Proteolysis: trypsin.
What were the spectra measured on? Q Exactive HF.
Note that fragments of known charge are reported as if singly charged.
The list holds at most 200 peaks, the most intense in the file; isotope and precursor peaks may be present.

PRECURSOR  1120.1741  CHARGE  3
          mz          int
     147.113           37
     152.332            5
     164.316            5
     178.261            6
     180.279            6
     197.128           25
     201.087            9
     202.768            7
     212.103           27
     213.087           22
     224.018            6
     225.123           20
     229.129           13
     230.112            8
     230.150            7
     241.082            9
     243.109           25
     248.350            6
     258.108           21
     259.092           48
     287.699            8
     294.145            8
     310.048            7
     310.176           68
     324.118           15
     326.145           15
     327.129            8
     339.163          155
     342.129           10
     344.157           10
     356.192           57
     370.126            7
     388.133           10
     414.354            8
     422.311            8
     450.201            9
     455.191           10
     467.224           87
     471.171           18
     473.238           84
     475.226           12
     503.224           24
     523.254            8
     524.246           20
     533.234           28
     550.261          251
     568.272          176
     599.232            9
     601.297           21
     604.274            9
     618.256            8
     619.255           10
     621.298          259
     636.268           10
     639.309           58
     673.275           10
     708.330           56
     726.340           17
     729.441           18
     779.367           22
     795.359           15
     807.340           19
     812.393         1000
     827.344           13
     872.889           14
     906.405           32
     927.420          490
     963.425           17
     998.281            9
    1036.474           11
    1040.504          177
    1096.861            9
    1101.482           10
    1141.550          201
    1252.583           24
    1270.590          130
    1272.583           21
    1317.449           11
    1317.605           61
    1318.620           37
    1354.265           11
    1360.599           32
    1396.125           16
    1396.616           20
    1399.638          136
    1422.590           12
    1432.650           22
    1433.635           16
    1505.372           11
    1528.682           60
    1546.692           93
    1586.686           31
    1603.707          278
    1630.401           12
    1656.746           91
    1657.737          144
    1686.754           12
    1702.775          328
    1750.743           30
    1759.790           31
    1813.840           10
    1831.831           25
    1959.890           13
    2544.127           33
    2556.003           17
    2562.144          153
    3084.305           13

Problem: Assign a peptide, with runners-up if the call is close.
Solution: (pyro)-QLNQTASAPNHTADNGVGAEEETLDPNQYYK, 99%

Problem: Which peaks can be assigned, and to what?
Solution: 147.113 (y1), 197.128 (a2), 201.087 (internal AE), 212.103 (internal PN), 213.087 (internal DP), 225.123 (b2), 230.112 (internal QT), 241.082 (internal EE-H2O), 243.109 (internal NQ), 258.108 (internal GAE), 259.092 (internal EE), 310.176 (y2), 326.145 (internal NQT-H2O), 327.129 (internal DPN), 339.163 (b3), 344.157 (internal NQT), 356.192 (internal LNQ), 370.126 (internal EEE-H2O), 388.133 (internal EEE), 450.201 (b4-NH3), 455.191 (internal QYY), 467.224 (b4), 473.238 (y3), 503.224 (internal PNQY), 550.261 (b5-H2O), 568.272 (b5), 601.297 (y4), 621.298 (b6-H2O), 639.309 (b6), 708.330 (b7-H2O), 726.340 (b7), 779.367 (b8-H2O), 795.359 (y6-NH3), 812.393 (y6), 927.420 (y7), 1040.504 (y8), 1141.550 (y9), 1252.583 (y10-H2O), 1270.590 (y10), 1317.605 (b13), 1318.620 (b13 iso1), 1360.599 (y25^2), 1396.125 (y26^2), 1396.616 (y26^2 iso1), 1399.638 (y11), 1432.650 (b14), 1528.682 (y12), 1546.692 (b15), 1586.686 (b16-NH3), 1603.707 (b16), 1656.746 (y14), 1657.737 (y14 iso1), 1702.775 (b17), 1759.790 (b18), 1959.890 (b20), 2544.127 (y23-H2O), 2562.144 (y23)

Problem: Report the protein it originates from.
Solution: Lysine--tRNA ligase (Kars1, Q99MN1), residues 46 to 76.

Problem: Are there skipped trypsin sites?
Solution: It has none.

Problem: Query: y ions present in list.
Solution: y1, y2, y3, y4, y6, y7, y8, y9, y10, y11, y12, y14, y23, y25 and y26.